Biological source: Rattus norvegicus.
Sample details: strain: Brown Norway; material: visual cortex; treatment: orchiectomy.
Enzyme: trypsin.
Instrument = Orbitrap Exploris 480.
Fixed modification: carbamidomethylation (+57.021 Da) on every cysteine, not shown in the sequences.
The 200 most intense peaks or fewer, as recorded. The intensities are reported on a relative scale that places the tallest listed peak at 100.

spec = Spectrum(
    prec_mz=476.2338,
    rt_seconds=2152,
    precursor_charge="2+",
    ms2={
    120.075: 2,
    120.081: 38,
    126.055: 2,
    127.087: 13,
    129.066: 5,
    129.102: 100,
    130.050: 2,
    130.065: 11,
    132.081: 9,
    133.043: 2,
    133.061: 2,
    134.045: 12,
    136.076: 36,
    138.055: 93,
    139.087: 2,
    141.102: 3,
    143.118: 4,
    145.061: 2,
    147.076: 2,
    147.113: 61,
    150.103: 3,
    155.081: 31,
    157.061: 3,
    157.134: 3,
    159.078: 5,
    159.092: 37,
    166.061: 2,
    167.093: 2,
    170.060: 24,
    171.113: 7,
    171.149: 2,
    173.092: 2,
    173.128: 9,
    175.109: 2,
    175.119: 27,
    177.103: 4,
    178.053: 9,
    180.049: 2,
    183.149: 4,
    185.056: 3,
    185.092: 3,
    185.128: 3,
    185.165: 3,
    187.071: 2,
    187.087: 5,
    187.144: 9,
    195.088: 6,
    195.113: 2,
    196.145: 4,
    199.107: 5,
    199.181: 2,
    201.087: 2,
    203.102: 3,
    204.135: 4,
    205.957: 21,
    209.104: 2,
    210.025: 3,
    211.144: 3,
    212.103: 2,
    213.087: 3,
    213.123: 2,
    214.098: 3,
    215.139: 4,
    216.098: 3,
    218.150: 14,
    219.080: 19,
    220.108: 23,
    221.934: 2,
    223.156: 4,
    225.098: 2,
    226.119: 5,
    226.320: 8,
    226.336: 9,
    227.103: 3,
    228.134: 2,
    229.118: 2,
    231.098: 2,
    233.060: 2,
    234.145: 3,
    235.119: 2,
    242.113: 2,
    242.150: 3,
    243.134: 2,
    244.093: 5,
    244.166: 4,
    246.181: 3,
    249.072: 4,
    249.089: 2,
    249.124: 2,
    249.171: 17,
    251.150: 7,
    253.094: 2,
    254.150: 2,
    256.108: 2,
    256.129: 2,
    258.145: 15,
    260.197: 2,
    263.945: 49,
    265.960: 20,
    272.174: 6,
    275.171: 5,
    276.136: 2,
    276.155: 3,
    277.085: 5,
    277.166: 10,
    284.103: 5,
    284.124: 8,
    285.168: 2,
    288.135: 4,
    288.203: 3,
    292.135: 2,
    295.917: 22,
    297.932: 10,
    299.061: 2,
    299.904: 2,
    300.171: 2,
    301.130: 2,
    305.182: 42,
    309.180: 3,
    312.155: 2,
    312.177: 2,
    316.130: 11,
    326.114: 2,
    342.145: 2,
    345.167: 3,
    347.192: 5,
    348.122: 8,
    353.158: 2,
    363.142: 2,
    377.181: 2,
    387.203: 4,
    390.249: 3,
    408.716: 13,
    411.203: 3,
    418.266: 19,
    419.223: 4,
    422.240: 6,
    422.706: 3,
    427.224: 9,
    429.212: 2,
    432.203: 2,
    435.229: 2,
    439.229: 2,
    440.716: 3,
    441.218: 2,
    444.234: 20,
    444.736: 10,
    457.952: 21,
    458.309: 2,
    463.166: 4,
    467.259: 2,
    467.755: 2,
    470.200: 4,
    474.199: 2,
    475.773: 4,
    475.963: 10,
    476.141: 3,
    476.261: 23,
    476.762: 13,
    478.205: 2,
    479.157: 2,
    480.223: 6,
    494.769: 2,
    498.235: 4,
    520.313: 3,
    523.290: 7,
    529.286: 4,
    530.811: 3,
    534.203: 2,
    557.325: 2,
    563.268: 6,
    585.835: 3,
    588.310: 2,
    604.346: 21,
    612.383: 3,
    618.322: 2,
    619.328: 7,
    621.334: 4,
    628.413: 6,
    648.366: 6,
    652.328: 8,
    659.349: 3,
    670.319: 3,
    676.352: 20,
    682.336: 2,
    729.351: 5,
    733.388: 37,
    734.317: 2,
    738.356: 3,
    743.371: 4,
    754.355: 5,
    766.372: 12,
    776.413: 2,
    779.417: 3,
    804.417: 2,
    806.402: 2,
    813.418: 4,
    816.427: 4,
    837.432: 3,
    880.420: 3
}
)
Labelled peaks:
| m/z | ion |
|---|---|
| 147.11 | y1+ |
| 218.15 | y2+ |
| 305.18 | y3+ |
| 418.27 | y4+ |
| 604.35 | y5+ |
| 733.39 | y6+ |
| 880.42 | y7+ |
| 440.72 | y7++ |
| 219.08 | b2+ |
| 348.12 | b3+ |
| 534.20 | b4+ |
| 734.32 | b6+ |
| 129.10 | y1-H2O+ |
| 816.43 | y7-CH4SO+ |
| 408.72 | y7-CH4SO++ |
| 432.20 | y7-NH3++ |
| 155.08 | b2-CH4SO+ |
| 284.12 | b3-CH4SO+ |
| 470.20 | b4-CH4SO+ |
| 670.32 | b6-CH4SO+ |
| 444.23 | prec-CH4SO++ |
| 387.20 | internal WIS |
| 411.20 | internal EWI-H2O |
| 429.21 | internal EWI |
| 463.17 | internal M(ox)EW |
| 159.09 | immonium W |
| 441.22 | y7++ isotope |
| 444.74 | prec-CH4SO++ isotope |
Top candidate: AM(ox)EWISAK, probability 99%
Modifications: oxidation on M2; Error: -0.1 ppm; Matched intensity: 31%; Bonds covered: 7 of 7; Observed mass: 950.453 Da